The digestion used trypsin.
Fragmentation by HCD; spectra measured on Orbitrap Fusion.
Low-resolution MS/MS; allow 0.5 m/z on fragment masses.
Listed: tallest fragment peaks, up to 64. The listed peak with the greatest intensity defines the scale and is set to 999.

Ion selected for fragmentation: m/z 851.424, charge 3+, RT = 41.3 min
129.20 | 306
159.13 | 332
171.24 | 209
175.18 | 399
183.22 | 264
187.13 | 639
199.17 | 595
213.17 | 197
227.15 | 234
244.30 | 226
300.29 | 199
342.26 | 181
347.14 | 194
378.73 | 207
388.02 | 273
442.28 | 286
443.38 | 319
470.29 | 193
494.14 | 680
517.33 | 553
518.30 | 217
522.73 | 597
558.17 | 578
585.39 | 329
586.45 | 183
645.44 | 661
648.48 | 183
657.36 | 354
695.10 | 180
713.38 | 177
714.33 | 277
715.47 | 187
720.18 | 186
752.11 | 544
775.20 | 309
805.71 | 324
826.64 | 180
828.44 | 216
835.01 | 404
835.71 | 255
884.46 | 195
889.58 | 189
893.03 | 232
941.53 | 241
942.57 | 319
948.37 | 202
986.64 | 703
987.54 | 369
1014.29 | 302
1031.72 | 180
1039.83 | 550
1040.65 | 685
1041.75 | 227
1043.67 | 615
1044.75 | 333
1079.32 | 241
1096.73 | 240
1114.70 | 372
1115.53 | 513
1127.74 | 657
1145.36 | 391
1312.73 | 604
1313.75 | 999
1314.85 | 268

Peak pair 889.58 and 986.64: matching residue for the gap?
The gap comes to 97.06. The residue that fits is proline (P), residue mass 97.05.

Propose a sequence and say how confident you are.
GELPEGWDKDLPTAGPDEKGLATR (secure)

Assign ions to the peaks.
[(175.18, "y1+"), (347.14, "y3+"), (517.33, "y5+"), (645.44, "y6+"), (388.02, "y7++"), (889.58, "y8+"), (986.64, "y9+"), (1043.67, "y10+"), (1114.70, "y11+"), (1312.73, "y13+"), (713.38, "y14++"), (835.01, "y16++"), (1014.29, "y19++"), (752.11, "y21+++"), (187.13, "b2+"), (300.29, "b3+"), (884.46, "b8+"), (720.18, "b13++"), (442.28, "y4-H2O+"), (159.13, "imm(W)"), (518.30, "y5+ iso1"), (987.54, "y9+ iso1"), (1044.75, "y10+ iso1")]